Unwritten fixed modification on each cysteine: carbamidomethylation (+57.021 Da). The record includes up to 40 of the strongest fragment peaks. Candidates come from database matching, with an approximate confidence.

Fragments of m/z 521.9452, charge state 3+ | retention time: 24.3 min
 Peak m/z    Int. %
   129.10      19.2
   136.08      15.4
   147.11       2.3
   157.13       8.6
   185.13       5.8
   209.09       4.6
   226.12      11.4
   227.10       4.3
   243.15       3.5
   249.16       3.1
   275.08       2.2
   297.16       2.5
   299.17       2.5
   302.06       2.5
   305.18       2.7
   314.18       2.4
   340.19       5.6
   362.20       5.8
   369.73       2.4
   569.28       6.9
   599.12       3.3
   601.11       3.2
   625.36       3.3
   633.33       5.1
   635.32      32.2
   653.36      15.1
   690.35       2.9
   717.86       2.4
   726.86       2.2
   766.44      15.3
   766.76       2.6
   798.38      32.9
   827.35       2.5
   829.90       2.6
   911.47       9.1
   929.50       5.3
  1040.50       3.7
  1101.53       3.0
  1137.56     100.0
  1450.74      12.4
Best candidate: LANKPEIYICGGTK
How sure: 99%
Modified residues: only the fixed ones; Precursor mass error: +0.7 ppm; Share of listed intensity explained: 88%; Bond coverage: 11 of 13; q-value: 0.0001; Stretches of unproven order: I9-C10, G12-T13
Identified fragments: y1-H2O at 129.10 | immonium Y at 136.08 | y1 at 147.11 | a2 at 157.13 | b2 at 185.13 | int(PE-H2O) at 209.09 | int(PE) at 227.10 | int(NK) at 243.15 | int(CGG) at 275.08 | b3 at 299.17 | y3 at 305.18 | int(ANK) at 314.18 | int(PEI) at 340.19 | y4 at 362.20 | y10^2 at 569.28 | a6 at 625.36 | y11^2 at 633.33 | y6 at 635.32 | b6 at 653.36 | y12^2 at 690.35 | b7 at 766.44 | y7 at 798.38 | y8 at 911.47 | b8 at 929.50 | y9 at 1040.50 | y10 at 1137.56 | y13 at 1450.74

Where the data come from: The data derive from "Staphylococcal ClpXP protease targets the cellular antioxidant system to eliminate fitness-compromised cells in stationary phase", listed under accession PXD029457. This sample is of Staphylococcus aureus origin. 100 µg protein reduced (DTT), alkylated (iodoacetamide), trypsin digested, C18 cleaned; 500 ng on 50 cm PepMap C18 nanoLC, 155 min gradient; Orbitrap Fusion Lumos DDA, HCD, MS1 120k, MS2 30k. Peptides were produced with trypsin as the protease. Acquisition was done on Orbitrap Fusion Lumos.